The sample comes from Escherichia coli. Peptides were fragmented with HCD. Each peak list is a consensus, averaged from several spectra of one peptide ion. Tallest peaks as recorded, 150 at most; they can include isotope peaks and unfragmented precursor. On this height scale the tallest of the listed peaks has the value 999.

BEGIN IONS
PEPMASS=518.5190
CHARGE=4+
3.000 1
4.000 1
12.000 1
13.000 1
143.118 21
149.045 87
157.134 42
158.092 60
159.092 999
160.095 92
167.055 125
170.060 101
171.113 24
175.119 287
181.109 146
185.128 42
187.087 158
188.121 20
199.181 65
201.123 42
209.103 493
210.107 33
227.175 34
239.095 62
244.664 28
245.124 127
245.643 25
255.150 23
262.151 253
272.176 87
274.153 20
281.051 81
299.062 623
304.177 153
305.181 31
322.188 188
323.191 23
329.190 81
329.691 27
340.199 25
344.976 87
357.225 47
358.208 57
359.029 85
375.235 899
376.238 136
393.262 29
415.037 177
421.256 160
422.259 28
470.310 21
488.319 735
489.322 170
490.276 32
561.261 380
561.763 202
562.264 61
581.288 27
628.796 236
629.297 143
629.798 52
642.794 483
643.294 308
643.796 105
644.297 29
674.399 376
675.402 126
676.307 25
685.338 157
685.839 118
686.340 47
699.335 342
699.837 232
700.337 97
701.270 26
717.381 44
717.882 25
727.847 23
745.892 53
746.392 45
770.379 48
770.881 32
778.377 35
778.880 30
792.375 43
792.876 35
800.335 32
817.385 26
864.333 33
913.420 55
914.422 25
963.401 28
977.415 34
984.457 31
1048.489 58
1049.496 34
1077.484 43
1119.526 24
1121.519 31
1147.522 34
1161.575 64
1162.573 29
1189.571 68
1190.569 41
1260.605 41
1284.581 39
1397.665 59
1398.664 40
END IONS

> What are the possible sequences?
1) HALVC(+57.02)GPDRDYLWILSR - 0.99

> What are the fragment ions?
int(AL-CO) at 157.134 | y1-NH3 at 158.092 | immonium W at 159.092 | immonium W M+1 at 160.095 | y1 at 175.119 | a2 at 181.109 | int(AL) at 185.128 | y3(2+) at 188.121 | int(IL-CO) at 199.181 | int(LS) at 201.123 | b2 at 209.103 | b2 M+1 at 210.107 | int(IL) at 227.175 | y4(2+) at 244.664 | y2-NH3 at 245.124 | y2 at 262.151 | b3-H2O at 304.177 | b3-H2O M+1 at 305.181 | b3 at 322.188 | b3 M+1 at 323.191 | y5-NH3(2+) at 329.190 | y5-NH3(2+) M+1 at 329.691 | y3-H2O at 357.225 | y3-NH3 at 358.208 | y3 at 375.235 | y3 M+1 at 376.238 | a4 at 393.262 | b4 at 421.256 | b4 M+1 at 422.259 | y4-H2O at 470.310 | y4 at 488.319 | y4 M+1 at 489.322 | b10(2+) at 561.261 | b10(2+) M+1 at 561.763 | b10(2+) M+2 at 562.264 | b5 at 581.288 | b11(2+) at 642.794 | b11(2+) M+1 at 643.294 | b11(2+) M+2 at 643.796 | b11(2+) M+3 at 644.297 | y5 at 674.399 | y5 M+1 at 675.402 | b12(2+) at 699.335 | b12(2+) M+1 at 699.837 | b12(2+) M+2 at 700.337 | y11(2+) at 717.381 | y11(2+) M+1 at 717.882 | y12(2+) at 745.892 | y12(2+) M+1 at 746.392 | b13(2+) at 792.375 | b13(2+) M+1 at 792.876 | b10 at 1121.519 | b11 at 1284.581 | b12 at 1397.665 | b12 M+1 at 1398.664

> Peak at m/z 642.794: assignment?
m/z 642.794 is b11(2+): the first 11 residues (HALVCGPDRDY), charge 2+.

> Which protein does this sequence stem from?
Outer membrane lipoprotein Blc (blc, P0A901), residues 127 to 143.

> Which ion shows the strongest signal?
At m/z 159.092: immonium W, corresponding to the immonium ion of tryptophan.

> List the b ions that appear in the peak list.
b2, b3, b4, b5, b10, b11, b12 and b13.